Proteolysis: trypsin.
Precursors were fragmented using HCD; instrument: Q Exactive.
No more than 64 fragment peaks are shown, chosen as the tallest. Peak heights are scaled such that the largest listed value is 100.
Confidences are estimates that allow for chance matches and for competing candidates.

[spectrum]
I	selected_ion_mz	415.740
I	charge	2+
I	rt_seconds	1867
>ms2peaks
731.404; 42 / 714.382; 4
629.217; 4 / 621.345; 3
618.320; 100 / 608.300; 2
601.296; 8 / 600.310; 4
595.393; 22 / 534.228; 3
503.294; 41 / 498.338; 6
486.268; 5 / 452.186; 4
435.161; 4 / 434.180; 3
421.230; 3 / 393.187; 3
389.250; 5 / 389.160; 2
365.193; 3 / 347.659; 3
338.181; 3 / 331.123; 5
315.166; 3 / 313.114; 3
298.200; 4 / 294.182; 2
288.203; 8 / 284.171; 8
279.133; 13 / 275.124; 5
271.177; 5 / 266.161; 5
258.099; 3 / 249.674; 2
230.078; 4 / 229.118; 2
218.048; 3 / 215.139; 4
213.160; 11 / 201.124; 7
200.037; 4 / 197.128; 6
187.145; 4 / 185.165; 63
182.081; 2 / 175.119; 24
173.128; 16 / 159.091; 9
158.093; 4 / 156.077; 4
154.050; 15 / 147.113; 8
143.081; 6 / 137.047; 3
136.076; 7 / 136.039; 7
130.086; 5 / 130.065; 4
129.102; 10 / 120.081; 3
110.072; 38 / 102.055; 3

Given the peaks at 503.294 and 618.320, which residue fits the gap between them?
Between the peaks lies a gap of 115.026, matching aspartate (D), for which the residue mass is 115.027.

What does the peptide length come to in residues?
Length: 7 residues.

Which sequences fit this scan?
{"VLDNTLR": 0.99}

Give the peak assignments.
618.320 -> y5, 185.165 -> a2, 731.404 -> y6, 503.294 -> y4, 175.119 -> y1, 213.160 -> b2, 601.296 -> y5-NH3, 288.203 -> y2, 201.124 -> int(LD-CO), 197.128 -> int(TL-H2O), 271.177 -> y2-NH3, 486.268 -> y4-NH3, 389.250 -> y3, 331.123 -> int(DNT), 158.093 -> y1-NH3, 187.145 -> int(TL-CO), 714.382 -> y6-NH3, 600.310 -> y5-H2O, 230.078 -> int(DN), 215.139 -> int(TL), 313.114 -> int(DNT-H2O), 229.118 -> int(LD)

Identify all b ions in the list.
b2.